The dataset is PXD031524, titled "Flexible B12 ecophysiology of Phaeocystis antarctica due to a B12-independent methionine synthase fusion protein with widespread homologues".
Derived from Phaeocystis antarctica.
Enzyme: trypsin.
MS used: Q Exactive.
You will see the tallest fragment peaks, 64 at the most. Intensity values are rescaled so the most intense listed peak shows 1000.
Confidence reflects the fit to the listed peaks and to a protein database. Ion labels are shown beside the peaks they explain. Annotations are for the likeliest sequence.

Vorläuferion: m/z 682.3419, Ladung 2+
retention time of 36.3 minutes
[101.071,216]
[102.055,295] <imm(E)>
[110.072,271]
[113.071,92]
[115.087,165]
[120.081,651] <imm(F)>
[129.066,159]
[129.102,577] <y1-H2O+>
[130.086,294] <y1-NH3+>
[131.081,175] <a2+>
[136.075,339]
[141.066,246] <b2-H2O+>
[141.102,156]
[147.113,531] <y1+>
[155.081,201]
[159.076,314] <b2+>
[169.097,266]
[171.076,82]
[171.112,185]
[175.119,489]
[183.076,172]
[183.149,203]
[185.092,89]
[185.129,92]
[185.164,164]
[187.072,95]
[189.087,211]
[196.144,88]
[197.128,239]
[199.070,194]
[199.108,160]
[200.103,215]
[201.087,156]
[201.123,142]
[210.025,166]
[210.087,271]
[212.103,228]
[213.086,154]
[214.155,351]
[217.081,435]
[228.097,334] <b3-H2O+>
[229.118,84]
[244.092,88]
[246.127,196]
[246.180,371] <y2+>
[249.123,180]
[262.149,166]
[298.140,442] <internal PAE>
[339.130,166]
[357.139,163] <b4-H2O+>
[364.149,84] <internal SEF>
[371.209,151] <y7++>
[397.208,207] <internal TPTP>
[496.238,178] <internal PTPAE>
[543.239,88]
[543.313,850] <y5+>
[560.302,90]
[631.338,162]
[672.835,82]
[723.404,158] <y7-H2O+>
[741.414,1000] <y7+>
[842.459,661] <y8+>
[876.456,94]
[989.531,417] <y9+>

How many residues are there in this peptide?
Residue count: 13.

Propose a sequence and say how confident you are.
GTSEFTPTPAEVK [99%]

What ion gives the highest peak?
m/z: 741.414 | Ion: y7+ | Description: the last 7 residues (PTPAEVK), charge 1+